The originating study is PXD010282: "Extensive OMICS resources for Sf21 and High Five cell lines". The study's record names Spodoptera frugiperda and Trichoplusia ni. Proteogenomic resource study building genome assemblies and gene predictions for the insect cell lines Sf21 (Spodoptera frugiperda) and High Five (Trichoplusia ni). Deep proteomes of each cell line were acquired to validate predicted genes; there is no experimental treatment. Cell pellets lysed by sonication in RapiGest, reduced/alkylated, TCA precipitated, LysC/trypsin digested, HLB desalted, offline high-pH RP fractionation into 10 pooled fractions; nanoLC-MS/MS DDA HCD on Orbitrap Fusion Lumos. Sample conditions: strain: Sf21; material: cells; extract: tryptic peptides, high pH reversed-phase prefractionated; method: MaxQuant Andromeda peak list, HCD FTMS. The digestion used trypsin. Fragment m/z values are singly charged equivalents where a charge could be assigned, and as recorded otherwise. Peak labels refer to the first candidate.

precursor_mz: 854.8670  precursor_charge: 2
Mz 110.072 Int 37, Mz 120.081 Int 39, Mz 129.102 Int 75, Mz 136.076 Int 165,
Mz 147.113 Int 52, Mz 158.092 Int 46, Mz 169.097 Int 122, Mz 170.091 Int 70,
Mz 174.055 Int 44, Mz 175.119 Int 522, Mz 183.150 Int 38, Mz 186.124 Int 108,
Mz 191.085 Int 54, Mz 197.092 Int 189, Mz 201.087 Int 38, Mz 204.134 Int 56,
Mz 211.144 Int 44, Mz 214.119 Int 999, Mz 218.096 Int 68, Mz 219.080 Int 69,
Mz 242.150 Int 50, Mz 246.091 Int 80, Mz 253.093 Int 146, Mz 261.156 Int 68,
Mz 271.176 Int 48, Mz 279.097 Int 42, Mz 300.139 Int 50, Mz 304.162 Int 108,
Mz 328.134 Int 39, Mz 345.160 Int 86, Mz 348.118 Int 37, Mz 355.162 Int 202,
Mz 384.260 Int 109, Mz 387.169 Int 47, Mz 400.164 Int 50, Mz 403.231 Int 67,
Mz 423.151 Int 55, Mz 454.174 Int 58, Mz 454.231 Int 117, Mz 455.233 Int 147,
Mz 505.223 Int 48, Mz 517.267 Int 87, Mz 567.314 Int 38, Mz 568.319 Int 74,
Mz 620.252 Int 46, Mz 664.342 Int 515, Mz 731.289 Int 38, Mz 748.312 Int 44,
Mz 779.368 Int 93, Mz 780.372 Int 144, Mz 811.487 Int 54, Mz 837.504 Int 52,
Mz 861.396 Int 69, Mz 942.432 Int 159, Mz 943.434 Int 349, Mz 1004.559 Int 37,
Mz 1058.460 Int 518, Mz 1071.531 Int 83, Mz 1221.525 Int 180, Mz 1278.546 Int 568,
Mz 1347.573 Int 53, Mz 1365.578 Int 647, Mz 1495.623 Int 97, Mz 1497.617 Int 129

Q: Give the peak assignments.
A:
- 175.119: y1+
- 304.162: y2+
- 403.231: y3+
- 664.342: y5+
- 779.368: y6+
- 942.432: y7+
- 1495.623: y12+
- 748.312: y12++
- 214.119: b2+
- 345.160: b3+
- 158.092: y1-NH3+
- 197.092: b2-NH3+
- 328.134: b3-NH3+
- 186.124: a2+
- 423.151: internal SGYD
- 120.081: F immonium
- 136.076: Y immonium

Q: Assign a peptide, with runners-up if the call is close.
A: VNMSGYDYDFNVER - 0.99

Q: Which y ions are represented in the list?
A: y1, y2, y3, y5, y6, y7 and y12.